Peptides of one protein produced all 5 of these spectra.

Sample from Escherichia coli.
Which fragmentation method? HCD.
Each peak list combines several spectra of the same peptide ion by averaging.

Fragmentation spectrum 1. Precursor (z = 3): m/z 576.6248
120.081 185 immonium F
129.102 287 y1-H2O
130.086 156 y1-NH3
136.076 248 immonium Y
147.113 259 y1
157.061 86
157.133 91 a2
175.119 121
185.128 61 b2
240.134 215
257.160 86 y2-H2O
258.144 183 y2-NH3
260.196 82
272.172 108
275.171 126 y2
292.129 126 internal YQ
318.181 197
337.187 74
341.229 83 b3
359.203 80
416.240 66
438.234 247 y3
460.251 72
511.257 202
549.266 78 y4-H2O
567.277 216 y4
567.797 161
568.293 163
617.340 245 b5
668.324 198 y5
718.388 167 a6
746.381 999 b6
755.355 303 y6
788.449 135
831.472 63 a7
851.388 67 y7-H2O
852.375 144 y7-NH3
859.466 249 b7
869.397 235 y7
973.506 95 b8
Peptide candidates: {"LARFEELNSTEYQK": "99%"}

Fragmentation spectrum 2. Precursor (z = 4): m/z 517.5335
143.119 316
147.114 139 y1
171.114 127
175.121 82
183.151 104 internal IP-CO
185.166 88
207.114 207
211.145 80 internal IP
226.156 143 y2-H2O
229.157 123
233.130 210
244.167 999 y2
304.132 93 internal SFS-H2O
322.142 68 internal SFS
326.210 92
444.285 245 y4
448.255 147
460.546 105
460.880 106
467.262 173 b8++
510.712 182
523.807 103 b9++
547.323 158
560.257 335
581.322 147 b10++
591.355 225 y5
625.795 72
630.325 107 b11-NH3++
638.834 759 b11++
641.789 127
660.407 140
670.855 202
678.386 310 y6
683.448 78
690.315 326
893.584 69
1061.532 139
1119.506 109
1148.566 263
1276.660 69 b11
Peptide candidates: {"KSYGDRLLIDDLSFSIPK": "99%"}

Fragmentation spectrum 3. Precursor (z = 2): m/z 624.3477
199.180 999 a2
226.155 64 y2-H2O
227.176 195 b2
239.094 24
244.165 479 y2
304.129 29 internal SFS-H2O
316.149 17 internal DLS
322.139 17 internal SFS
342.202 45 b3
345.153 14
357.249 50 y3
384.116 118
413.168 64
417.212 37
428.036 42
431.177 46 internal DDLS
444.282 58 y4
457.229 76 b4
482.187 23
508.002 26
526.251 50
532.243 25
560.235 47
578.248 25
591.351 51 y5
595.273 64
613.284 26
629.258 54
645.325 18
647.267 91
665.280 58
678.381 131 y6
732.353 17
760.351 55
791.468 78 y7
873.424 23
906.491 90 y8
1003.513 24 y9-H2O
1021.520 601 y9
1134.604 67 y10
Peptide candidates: {"LIDDLSFSIPK": "99%"}

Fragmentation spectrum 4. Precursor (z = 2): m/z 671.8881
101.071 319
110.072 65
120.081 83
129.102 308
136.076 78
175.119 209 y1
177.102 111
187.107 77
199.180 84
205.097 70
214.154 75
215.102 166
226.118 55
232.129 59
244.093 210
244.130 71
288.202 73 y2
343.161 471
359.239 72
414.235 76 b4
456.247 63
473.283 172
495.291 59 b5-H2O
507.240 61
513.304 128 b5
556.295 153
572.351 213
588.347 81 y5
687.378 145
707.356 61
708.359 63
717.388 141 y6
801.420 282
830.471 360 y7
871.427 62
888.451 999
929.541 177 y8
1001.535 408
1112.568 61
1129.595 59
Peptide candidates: {"LGDKVLEVSNLR": "99%"}

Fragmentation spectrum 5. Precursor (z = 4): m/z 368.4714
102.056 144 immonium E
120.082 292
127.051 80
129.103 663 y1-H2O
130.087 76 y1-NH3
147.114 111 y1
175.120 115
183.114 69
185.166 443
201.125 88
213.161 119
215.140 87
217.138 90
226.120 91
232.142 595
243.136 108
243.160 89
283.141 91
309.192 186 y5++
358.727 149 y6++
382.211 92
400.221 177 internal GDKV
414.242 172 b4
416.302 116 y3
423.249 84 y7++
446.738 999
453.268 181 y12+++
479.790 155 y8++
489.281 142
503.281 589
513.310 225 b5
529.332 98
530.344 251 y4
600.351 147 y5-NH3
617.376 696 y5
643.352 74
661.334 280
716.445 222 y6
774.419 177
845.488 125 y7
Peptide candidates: {"LGDKVLEVSNLRK": "99%"}

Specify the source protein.
Energy-dependent translational throttle protein EttA (ettA, P0A9W3).

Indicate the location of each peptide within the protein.
LARFEELNSTEYQK (291-304), LGDKVLEVSNLR (319-330), LGDKVLEVSNLRK (319-331), KSYGDRLLIDDLSFSIPK (331-348), LIDDLSFSIPK (338-348).

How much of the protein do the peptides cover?
44 of 555 amino acid residues (8%).